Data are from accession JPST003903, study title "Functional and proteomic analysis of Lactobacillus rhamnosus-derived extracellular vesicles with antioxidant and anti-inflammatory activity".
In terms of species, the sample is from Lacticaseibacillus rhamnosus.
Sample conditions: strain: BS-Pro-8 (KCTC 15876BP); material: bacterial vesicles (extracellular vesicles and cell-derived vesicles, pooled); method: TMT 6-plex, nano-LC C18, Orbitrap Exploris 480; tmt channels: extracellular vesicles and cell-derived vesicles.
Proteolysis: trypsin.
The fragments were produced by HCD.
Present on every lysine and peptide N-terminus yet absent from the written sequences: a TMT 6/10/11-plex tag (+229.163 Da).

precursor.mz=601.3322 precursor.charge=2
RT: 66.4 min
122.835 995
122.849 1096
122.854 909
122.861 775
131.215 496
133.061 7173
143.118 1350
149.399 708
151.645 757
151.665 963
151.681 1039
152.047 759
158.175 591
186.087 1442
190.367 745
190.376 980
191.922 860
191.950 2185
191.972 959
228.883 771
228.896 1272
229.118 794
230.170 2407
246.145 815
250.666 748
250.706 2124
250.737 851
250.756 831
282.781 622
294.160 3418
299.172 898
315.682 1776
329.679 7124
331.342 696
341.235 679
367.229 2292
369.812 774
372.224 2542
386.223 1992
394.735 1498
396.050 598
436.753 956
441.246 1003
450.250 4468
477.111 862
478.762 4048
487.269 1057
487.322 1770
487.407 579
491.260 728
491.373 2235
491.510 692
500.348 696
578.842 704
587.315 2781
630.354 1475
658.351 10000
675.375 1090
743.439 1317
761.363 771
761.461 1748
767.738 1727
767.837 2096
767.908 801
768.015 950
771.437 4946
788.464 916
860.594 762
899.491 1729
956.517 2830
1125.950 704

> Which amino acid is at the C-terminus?
Asparagine, N.

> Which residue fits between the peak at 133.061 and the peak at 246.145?
The peaks are 113.084 apart, matching leucine or isoleucine (L/I) with residue mass 113.084.

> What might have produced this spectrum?
HYGALQGLN, 99%

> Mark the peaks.
y1 (133.061), y2 (246.145), b1 (367.229), b3 (587.315), b4 (658.351), b4++ (329.679), b5 (771.437), b5++ (386.223), b6 (899.491), b6++ (450.250), b7 (956.517), b7++ (478.762), y2-NH3 (229.118), b6-H2O++ (441.246), a4 (630.354), a5 (743.439), internal QG (186.087), internal LQG (299.172), cleaved tag (230.170)